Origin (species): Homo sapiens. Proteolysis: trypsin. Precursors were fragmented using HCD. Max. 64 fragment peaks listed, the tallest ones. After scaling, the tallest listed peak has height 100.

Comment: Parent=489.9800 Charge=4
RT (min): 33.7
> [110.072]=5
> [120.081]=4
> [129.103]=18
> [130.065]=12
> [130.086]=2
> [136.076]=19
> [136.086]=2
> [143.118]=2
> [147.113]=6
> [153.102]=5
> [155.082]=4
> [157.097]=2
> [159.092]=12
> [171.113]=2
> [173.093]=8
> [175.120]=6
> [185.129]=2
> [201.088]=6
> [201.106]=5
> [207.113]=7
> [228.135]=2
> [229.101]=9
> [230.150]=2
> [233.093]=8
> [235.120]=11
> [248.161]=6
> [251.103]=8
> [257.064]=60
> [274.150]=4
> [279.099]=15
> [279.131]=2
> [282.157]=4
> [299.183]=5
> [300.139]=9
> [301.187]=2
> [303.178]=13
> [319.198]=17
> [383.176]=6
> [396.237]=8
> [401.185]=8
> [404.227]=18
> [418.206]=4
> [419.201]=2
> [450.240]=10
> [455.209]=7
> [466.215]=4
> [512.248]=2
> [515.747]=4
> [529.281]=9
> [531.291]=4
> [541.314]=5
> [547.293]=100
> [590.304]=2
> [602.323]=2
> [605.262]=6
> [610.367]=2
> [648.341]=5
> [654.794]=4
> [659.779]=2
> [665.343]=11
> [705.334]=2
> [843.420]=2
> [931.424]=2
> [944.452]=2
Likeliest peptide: YDPHTGHWTNVTPMATK as its M+1 isotope
ID confidence: tentative, 50%
Alternatives: YDPHTGHWTN(deam)VTPMATK (tentative, 40%)
The 1 Da shift has two readings: isotope or deamidation.
Protein match: Kelch-like protein 12 (KLHL12, Q53G59)
Observed mass: 1955.891 Da (M+1 peak)
Interpreted peaks, assuming the first: 110.07 immonium H, 129.10 y1-18, 130.09 y1-17, 136.08 immonium Y, 147.11 y1, 155.08 AT-18 internal, 159.09 immonium W, 173.09 AT internal, 201.11 PM-28 internal, 229.10 PM internal, 230.15 y2-18, 235.12 PH internal, 248.16 y2, 251.10 a2, 274.15 y5^2, 279.10 b2, 300.14 PMA internal, 301.19 y3-18, 319.20 y3, 401.19 TPMA internal, 450.24 y4, 529.28 y5-18, 547.29 y5, 605.26 b10^2, 648.34 y6, 654.79 b11^2